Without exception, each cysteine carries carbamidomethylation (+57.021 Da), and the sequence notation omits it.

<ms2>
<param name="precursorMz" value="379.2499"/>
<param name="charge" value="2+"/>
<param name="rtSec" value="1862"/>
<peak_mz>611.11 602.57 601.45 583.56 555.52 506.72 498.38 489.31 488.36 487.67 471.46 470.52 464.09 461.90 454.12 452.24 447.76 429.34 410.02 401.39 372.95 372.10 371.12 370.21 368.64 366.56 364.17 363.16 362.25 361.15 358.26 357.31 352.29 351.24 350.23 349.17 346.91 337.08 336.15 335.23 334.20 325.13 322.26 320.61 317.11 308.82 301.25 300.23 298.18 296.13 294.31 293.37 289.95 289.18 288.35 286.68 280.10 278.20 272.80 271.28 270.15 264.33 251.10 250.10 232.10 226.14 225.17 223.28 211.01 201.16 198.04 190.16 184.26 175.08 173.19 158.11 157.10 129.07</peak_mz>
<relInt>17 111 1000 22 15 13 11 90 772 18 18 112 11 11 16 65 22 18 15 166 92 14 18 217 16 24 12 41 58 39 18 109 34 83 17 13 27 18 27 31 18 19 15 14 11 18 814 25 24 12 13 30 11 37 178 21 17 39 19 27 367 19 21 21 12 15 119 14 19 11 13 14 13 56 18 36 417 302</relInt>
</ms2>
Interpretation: GVISLLR (prob. 99%)
Chemical formula: C34H64N10O9
Source protein: Uncharacterized protein (Tb07.8P12.850, Q57TZ8)
Residues: 38-44
Taxon: Trypanosoma brucei
Measured neutral mass: 756.485 Da
Explained peaks:
- a2, 129.07
- b2, 157.10
- y1, 175.08
- b3, 270.15
- y2, 288.35
- y5^2+, 301.25
- y6^2+, 351.24
- b4, 357.31
- b4 13C, 358.26
- prec-H2O^2+, 370.21
- y3, 401.39
- b5-H2O, 452.24
- b5, 470.52
- b5 13C, 471.46
- y4, 488.36
- y4 13C, 489.31
- y5, 601.45
- y5 13C, 602.57

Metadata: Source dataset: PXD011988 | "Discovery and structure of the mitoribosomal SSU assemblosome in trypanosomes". The biological material was derived from Trypanosoma brucei brucei TREU927. Recorded for this sample: strain: TREU927; material: affinity-purified mitoribosomal small subunit assembly intermediate. Digestion was done with trypsin. Instrument of acquisition: LTQ Orbitrap Elite. The fragment scans are low resolution (about ±0.5 m/z).